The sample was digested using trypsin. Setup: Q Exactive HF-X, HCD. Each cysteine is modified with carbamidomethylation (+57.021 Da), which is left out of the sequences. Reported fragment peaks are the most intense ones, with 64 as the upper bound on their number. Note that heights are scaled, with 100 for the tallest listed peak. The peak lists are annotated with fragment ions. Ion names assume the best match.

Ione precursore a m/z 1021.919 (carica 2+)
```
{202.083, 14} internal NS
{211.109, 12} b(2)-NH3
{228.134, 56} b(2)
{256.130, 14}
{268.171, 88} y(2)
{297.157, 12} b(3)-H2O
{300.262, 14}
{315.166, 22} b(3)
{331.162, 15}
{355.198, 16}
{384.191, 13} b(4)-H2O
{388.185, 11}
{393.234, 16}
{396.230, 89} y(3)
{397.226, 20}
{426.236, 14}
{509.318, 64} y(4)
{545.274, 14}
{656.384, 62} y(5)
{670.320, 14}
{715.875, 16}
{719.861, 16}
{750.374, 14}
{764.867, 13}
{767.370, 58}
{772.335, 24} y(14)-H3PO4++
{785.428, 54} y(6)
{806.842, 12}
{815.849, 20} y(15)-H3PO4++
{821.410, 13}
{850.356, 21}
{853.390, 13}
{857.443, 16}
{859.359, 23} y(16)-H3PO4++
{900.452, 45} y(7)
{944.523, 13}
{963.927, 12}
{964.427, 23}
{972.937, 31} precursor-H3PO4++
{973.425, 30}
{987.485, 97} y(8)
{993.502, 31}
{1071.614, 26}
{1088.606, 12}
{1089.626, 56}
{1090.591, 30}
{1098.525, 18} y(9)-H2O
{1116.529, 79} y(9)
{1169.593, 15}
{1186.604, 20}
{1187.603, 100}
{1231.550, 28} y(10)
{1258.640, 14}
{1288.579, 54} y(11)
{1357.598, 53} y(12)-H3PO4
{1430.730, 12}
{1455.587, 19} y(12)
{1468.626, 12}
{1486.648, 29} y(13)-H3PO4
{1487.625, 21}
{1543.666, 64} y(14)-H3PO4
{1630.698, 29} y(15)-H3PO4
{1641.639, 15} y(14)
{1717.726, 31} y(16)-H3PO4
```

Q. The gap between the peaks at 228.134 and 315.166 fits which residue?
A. The separation is 87.032, consistent with serine (S) at residue mass 87.032.

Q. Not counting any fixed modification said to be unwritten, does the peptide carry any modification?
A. Yes. To be listed: phosphorylation on S7 and a heavy SILAC label on R18.

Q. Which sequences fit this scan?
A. INSSGES[Phospho]GDESDEFLQSR[Label:13C(6)]
ID confidence: 0.99

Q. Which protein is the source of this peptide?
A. Eukaryotic translation initiation factor 5B (EIF5B, O60841), residues 180 to 197.

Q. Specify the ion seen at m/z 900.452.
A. The ion observed at m/z 900.452 is y(7). It represents the last 7 residues (DEFLQSR), charge 1+.

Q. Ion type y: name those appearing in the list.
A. y2, y3, y4, y5, y6, y7, y8, y9, y10, y11, y12 and y14.